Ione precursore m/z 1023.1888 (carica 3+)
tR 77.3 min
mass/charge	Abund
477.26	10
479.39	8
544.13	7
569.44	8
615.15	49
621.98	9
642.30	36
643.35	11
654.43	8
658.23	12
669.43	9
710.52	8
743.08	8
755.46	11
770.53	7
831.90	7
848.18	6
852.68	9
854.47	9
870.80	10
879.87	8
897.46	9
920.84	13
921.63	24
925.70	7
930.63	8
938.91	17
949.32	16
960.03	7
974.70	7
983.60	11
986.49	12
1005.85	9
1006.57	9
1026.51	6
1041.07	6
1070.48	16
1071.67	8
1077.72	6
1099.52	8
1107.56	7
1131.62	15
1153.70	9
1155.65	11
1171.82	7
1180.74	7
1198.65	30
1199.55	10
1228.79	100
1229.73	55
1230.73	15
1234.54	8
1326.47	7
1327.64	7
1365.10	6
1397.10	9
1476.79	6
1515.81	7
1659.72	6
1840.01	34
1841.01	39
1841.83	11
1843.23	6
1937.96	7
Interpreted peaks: 1228.79: y11, 1229.73: y11+i, 615.15: y11(2+), 1841.01: b19+i, 642.30: b7, 1840.01: b19, 921.63: y8, 1070.48: b11, 949.32: y18(2+), 1131.62: y10, 920.84: b19(2+), 643.35: b7+i, 983.60: b10, 755.46: b8, 870.80: b18(2+), 854.47: b9, 1153.70: b12-H2O, 1071.67: b11+i, 1107.56: y21(2+), 1171.82: b12, 960.03: b20-H2O(2+)
Likeliest peptide: GDEIAGVIVESTPANMGVVPPLPGFC(+57.02)TAIR - 0.90
Chemical formula: C135H219N35O42S2 | Share of listed intensity explained: 56% | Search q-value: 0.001 | Neutral mass: 3066.545 Da

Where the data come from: In terms of species, the sample is from Cutibacterium granulosum DSM 20700. The digest was prepared with trypsin. The fragmentation method was CID, and the measurements were made on Orbitrap Fusion Lumos. MS2 resolution: low (0.5 m/z tolerance).